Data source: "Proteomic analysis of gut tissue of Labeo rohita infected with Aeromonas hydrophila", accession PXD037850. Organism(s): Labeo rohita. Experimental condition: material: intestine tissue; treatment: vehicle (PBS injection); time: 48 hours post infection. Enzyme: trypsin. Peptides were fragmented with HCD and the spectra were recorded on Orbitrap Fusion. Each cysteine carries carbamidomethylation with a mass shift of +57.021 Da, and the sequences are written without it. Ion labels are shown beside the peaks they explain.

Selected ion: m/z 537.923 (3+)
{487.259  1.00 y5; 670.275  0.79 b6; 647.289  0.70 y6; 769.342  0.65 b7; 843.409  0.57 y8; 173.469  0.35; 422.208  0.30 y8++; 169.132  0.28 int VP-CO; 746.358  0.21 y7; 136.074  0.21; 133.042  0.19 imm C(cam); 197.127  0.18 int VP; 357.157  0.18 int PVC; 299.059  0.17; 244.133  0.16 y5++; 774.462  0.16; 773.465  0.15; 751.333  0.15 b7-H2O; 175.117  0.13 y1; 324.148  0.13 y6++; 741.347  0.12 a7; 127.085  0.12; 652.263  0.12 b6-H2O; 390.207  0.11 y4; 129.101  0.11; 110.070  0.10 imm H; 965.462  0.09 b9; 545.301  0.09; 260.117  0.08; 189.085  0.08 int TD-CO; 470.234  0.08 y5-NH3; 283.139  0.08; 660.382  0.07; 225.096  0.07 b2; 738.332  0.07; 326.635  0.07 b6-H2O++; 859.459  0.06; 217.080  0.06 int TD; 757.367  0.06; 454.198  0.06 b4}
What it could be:
1. HSQTTDVPVCPGGTR	0.99
Molecular formula: C65H106N22O24S | Monoisotopic mass: 1610.7471 Da | From protein: Collagen alpha-5(IV) chain-like isoform X2 (ROHU_004517, A0A498NLK2) | Position in protein: 1410-1424 | Taxon: Labeo rohita | Precursor neutral mass: 1610.747 Da | Residues whose order the peaks leave open: H1-S2, Q3-T4, T5-D6, G12-T14